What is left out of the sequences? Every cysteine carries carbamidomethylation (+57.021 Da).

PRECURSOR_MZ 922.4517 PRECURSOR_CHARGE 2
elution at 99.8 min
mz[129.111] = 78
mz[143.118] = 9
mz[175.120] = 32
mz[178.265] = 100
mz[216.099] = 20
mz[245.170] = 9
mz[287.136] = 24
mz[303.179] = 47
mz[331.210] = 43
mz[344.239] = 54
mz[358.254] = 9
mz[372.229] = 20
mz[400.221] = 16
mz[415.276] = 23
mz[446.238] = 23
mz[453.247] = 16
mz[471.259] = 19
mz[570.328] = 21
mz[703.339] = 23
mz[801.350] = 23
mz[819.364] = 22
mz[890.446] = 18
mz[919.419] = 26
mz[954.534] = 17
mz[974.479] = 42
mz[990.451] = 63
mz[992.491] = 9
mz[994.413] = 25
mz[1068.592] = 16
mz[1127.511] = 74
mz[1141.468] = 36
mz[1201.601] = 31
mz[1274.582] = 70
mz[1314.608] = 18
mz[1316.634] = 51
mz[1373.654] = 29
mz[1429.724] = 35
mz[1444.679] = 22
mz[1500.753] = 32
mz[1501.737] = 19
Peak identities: 175.120 [y1 +R], 331.210 [y3 +GV], 446.238 [y4 +D], 703.339 [y7 +AAD], 919.419 [y9 +TD], 990.451 [y10 +A], 1127.511 [y11 +H], 1274.582 [y12 +F], 1373.654 [y13 +V], 1444.679 [y14 +A], 216.099 [b3 +SGA], 287.136 [b4 +A], 400.221 [b5 +L], 471.259 [b6 +A], 570.328 [b7 +V], 453.247 [b6-18]
Putative peptide: SGAALAVFHATDAADDGVR
Confidence: secure
Mods: none; Molecular formula: C78H122N24O28; Theoretical neutral mass: 1842.8860 Da; Error: +1.5 ppm; Share of listed intensity explained: 41%; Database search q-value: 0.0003; Protein match: Hypothetical conserved protein (RHE_CH00117, Q2KDZ4); Stretches of unproven order: S1-A3, T11-D12, A13-D15, G17-V18

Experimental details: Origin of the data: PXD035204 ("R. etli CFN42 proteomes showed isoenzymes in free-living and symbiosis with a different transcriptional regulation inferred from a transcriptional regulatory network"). The sample was obtained from Rhizobium etli CFN 42. Sample details: strain: CFN42; material: bacteroids from root nodules; setting: symbiosis with Phaseolus vulgaris; time: 18 days post-inoculation. Digested with trypsin. Instrument used: LTQ. Fragmentation used: HCD.